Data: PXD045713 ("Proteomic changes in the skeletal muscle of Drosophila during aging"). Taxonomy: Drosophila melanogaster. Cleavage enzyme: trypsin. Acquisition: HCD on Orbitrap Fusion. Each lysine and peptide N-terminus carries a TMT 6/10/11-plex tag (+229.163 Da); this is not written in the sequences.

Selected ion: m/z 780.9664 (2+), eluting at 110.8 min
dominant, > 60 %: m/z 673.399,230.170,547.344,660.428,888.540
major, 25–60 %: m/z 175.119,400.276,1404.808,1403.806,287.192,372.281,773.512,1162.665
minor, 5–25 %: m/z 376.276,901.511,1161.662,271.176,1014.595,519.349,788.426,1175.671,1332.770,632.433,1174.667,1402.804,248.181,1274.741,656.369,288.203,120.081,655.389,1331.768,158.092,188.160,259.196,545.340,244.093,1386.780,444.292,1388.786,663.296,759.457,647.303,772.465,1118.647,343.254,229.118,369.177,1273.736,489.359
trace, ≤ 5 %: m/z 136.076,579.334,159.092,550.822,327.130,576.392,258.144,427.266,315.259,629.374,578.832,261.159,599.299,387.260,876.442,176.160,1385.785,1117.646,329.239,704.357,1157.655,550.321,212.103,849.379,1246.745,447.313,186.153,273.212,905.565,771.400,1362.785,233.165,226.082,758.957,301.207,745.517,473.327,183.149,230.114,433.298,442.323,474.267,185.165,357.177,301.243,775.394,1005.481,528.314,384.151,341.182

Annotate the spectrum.
175.12 is y1 +R | 288.20 is y2 +L | 444.29 is y4 +GV | 545.34 is y5 +T | 673.40 is y6 +Q | 788.43 is y7 +D | 901.51 is y8 +I | 1014.60 is y9 +I | 1161.66 is y10 +F | 1274.74 is y11 +L | 287.19 is b1 +G | 400.28 is b2 +L | 547.34 is b3 +F | 660.43 is b4 +I | 773.51 is b5 +I | 888.54 is b6 +D | 1117.65 is b8 +QT | 1174.67 is b9 +G | 1273.74 is b10 +V | 158.09 is y1-NH3 | 271.18 is y2-NH3 | 427.27 is y4-NH3 | 528.31 is y5-NH3 | 655.39 is y6-H2O | 656.37 is y6-NH3 | 771.40 is y7-NH3 | 259.20 is a1 | 372.28 is a2 | 519.35 is a3 | 632.43 is a4 | 745.52 is a5 | 212.10 is QT-H2O internal | 229.12 is ID internal | 230.11 is QT internal | 233.17 is LF-CO internal | 244.09 is DQ internal | 258.14 is TGV internal | 261.16 is LF internal | 357.18 is IDQ internal | 120.08 is immonium F | 230.17 is whole tag | 1162.67 is y10 iso1 | 1175.67 is b9 iso1

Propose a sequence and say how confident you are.
GLFIIDQTGVLR
Conf.: firm, 99%
Other candidates: nothing close

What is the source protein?
thioredoxin-dependent peroxiredoxin (Prx4, Q9V3Q4), residues 172 to 183.

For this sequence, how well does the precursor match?
Calculation gives m/z 780.9692, hence an error of -3.6 ppm.

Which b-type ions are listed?
b1, b2, b3, b4, b5, b6, b8, b9 and b10.